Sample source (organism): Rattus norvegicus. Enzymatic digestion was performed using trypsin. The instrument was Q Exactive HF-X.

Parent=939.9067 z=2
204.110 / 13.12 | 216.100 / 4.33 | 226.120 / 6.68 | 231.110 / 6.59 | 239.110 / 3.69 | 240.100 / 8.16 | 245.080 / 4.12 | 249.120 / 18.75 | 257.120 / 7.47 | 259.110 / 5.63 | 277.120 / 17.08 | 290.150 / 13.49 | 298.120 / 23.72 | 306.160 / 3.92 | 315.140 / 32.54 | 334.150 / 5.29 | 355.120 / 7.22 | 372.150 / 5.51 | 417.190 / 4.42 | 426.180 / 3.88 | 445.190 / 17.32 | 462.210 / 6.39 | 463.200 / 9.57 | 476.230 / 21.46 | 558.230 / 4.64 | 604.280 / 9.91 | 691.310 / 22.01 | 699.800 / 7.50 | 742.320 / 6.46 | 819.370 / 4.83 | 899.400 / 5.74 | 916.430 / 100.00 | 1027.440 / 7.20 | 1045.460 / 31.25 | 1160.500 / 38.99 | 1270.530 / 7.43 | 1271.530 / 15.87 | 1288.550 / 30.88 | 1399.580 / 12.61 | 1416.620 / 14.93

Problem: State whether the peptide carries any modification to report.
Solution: No.

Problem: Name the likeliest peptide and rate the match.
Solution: EFWQQDEPQSQWDR
P(correct): 0.99

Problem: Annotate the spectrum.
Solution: 216.10 int QS; 226.12 int PQ; 245.08 int DE; 249.12 a2; 259.11 b2-H2O; 277.12 b2; 290.15 y2; 372.15 int QQD; 445.19 b3-H2O; 463.20 b3; 476.23 y3; 558.23 int WQQD; 604.28 y4; 691.31 y5; 699.80 y11-H2O++; 742.32 int PQSQWD; 819.37 y6; 899.40 y7-NH3; 916.43 y7; 1027.44 y8-H2O; 1045.46 y8; 1160.50 y9; 1270.53 y10-H2O; 1271.53 y10-NH3; 1288.55 y10; 1399.58 y11-NH3; 1416.62 y11

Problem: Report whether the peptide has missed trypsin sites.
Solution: Missed sites: 0.

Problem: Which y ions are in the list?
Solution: y2, y3, y4, y5, y6, y7, y8, y9, y10 and y11.